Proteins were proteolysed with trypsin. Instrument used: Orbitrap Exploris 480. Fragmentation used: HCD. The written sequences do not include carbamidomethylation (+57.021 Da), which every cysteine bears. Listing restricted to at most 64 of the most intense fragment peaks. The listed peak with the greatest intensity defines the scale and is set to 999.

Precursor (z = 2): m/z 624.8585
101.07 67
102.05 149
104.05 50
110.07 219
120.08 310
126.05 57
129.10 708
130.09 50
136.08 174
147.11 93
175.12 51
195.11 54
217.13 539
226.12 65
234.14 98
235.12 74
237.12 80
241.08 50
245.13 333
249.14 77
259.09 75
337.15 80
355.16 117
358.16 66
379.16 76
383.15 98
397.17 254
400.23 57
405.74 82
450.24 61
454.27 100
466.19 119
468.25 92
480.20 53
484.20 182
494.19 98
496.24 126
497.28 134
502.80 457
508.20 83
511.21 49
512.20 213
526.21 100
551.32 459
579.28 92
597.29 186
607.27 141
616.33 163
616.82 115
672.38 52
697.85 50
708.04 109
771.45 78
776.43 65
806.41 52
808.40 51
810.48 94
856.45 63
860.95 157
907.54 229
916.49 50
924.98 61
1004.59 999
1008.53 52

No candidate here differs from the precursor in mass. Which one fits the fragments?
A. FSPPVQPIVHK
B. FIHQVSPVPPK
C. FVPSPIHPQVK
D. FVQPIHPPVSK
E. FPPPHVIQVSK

Choice E (FPPPHVIQVSK). Matches (b and y ions) = 2 for A, 2 for B, 2 for C, 4 for D and 10 for E.

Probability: 0.99
Assignments: immonium Q at 101.07, immonium H at 110.07, immonium F at 120.08, y1-18 at 129.10, y1-17 at 130.09, y1 at 147.11, int(PP) at 195.11, a2 at 217.13, y2 at 234.14, int(PH) at 235.12, b2 at 245.13, y7^2 at 405.74, b8-17^2 at 450.24, y8^2 at 454.27, y9^2 at 502.80, y10^2 at 551.32, int(PPHVIQ) at 672.38, y7 at 810.48, y8 at 907.54, y9 at 1004.59